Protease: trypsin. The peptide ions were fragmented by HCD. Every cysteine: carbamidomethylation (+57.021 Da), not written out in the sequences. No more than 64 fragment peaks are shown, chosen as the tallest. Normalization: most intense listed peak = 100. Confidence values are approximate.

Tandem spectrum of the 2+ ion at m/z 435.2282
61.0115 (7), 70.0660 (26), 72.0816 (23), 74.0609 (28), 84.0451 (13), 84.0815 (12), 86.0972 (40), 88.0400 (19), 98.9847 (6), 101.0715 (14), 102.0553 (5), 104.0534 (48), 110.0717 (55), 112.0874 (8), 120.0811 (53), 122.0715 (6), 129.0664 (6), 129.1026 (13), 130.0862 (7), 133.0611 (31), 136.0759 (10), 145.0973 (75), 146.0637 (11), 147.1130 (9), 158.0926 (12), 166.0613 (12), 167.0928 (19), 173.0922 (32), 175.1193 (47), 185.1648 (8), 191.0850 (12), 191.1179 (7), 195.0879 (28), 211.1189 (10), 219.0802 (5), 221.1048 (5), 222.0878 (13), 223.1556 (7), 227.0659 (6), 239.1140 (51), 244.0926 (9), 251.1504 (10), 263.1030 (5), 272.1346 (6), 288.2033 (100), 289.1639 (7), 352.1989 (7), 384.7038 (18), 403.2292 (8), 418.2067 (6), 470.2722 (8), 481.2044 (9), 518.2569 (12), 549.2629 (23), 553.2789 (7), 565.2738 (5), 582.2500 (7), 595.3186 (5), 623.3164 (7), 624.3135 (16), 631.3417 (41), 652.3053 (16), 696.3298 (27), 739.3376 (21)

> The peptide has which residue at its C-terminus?
Arginine, written R.

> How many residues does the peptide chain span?
Residue count: 7.

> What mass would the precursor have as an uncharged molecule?
A neutral mass of 868.442 Da follows from (m/z − 1.00728) × 2.

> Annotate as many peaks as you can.
74.0609 -> a1; 86.0972 -> immonium L/I; 88.0400 -> immonium D; 110.0717 -> immonium H; 112.0874 -> immonium R-NH3; 158.0926 -> y1-NH3; 175.1193 -> y1; 211.1189 -> a2; 221.1048 -> b2-H2O; 239.1140 -> b2; 288.2033 -> y2; 352.1989 -> b3; 384.7038 -> y6++; 403.2292 -> y3; 481.2044 -> internal HLDD; 518.2569 -> y4; 582.2500 -> b5; 631.3417 -> y5

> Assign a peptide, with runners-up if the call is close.
THLDDIR 99%

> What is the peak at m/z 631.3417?
You are looking at y5 at m/z 631.3417, which corresponds to the last 5 residues (LDDIR), charge 1+.